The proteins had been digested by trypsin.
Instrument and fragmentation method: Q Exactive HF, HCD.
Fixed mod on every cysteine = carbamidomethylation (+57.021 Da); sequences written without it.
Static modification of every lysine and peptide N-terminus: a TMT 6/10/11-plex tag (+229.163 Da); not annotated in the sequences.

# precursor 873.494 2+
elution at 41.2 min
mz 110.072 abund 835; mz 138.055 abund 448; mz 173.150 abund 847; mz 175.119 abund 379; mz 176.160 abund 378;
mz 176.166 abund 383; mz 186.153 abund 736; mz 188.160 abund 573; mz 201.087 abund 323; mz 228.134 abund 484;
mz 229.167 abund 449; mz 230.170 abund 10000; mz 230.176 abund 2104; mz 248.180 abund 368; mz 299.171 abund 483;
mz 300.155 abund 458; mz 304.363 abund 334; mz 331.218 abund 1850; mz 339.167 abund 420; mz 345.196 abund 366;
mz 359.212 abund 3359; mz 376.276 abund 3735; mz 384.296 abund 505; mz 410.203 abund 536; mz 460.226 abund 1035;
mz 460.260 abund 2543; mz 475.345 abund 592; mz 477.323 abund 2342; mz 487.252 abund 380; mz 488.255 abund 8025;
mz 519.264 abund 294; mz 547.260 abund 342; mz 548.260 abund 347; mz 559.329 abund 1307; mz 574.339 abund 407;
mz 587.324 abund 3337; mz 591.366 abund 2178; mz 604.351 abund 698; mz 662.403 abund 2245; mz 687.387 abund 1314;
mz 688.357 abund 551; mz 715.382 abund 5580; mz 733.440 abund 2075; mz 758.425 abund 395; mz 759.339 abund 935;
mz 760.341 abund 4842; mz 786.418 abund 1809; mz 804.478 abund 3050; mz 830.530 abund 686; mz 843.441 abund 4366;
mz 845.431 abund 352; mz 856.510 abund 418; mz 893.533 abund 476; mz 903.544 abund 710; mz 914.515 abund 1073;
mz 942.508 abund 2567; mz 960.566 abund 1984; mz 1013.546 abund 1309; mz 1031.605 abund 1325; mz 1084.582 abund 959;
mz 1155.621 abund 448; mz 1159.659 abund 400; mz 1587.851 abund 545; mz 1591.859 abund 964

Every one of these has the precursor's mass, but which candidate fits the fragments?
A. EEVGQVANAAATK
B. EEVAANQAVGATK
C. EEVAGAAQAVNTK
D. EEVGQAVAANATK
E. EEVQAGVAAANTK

Choice E, EEVQAGVAAANTK. The number of matched b and y ions is 8 for A, 8 for B, 12 for C, 14 for D and 20 for E.

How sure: confident, 99%
Labelled peaks:
376.276 y1 +K
477.323 y2 +T
591.366 y3 +N
662.403 y4 +A
733.440 y5 +A
804.478 y6 +A
903.544 y7 +V
960.566 y8 +G
1031.605 y9 +A
1159.659 y10 +Q
359.212 b1 +E
488.255 b2 +E
587.324 b3 +V
715.382 b4 +Q
786.418 b5 +A
843.441 b6 +G
942.508 b7 +V
1013.546 b8 +A
1084.582 b9 +A
1155.621 b10 +A
574.339 y3-NH3
331.218 a1
460.260 a2
559.329 a3
687.387 a4
758.425 a5
914.515 a7
228.134 internal-VQ
299.171 internal-VQA
230.170 tag ion